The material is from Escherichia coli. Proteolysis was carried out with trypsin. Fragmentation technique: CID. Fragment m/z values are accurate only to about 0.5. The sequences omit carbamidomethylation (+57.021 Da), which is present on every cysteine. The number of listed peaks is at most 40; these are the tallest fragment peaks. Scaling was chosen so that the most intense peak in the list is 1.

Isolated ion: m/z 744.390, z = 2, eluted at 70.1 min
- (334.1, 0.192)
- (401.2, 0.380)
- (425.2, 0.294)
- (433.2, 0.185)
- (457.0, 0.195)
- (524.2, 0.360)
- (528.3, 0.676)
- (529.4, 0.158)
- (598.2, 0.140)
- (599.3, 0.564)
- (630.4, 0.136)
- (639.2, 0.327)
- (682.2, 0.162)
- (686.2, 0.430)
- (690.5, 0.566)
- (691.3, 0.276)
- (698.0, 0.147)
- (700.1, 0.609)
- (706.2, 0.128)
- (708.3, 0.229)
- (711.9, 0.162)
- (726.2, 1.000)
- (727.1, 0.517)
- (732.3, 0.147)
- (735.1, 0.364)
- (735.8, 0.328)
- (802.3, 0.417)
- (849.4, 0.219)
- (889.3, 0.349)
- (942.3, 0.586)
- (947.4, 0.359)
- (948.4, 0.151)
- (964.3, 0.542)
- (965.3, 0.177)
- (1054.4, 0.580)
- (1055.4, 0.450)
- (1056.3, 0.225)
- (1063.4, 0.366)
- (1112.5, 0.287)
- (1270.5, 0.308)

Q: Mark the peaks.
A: 528.3 y5 | 599.3 y6 +A | 686.2 y7 +S | 849.4 y8 +Y | 964.3 y9 +D | 1063.4 y10 +V | 425.2 b4 | 524.2 b5 +V | 639.2 b6 +D | 802.3 b7 +Y | 889.3 b8 +S | 1270.5 b12 | 942.3 b9-H2O | 735.1 prec-H2O^2 | 529.4 y5 M+1 | 965.3 y9 M+1

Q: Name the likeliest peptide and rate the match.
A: [Gln->pyro-Glu]-QTIVVDYSAPNVAK, probability 0.99